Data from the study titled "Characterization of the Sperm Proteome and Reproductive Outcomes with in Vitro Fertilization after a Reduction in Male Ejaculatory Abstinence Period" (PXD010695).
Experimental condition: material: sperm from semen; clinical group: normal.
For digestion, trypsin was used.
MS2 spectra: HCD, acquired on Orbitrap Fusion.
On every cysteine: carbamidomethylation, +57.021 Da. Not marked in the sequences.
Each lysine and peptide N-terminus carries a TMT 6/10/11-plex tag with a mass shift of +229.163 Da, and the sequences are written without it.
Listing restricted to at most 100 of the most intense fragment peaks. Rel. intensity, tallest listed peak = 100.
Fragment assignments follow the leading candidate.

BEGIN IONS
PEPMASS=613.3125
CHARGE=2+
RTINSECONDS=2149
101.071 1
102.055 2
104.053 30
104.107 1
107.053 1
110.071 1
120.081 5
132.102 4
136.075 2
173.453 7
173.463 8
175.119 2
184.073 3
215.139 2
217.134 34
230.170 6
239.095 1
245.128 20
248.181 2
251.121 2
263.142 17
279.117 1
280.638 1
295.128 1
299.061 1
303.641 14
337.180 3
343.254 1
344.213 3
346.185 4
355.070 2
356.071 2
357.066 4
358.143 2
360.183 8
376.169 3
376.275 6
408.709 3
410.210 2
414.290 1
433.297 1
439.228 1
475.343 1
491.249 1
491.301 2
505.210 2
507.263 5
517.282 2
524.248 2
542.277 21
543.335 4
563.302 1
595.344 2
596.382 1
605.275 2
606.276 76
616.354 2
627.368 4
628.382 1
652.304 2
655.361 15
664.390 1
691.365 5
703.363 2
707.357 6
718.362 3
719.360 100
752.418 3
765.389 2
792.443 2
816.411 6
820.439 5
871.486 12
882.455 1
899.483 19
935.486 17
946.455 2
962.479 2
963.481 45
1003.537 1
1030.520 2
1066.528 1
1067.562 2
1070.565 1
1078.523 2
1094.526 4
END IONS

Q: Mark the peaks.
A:
* 132.102 = y(1) +L
* 263.142 = y(2) +M
* 410.210 = y(3) +F
* 507.263 = y(4) +P
* 344.213 = b(1) +N
* 491.249 = b(2) +M[Oxidation]
* 606.276 = b(3) +D
* 719.360 = b(4) +L
* 816.411 = b(5) +P
* 963.481 = b(6) +F
* 1094.526 = b(7) +M
* 542.277 = b(3)-CH4SO
* 655.361 = b(4)-CH4SO
* 752.418 = b(5)-CH4SO
* 899.483 = b(6)-CH4SO
* 946.455 = b(6)-NH3
* 1030.520 = b(7)-CH4SO
* 691.365 = a(4)
* 935.486 = a(6)
* 1066.528 = a(7)
* 217.134 = internal-PF-CO
* 245.128 = internal-PF
* 251.121 = internal-FM-CO
* 279.117 = internal-FM
* 376.169 = internal-PFM
* 104.053 = M immonium
* 120.081 = F immonium
* 230.170 = intact tag

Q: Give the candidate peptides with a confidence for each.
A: {"NM[Oxidation]DLPFML": 0.99}

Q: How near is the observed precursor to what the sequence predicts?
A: The m/z calculates to 613.3116, so the error is +1.5 ppm.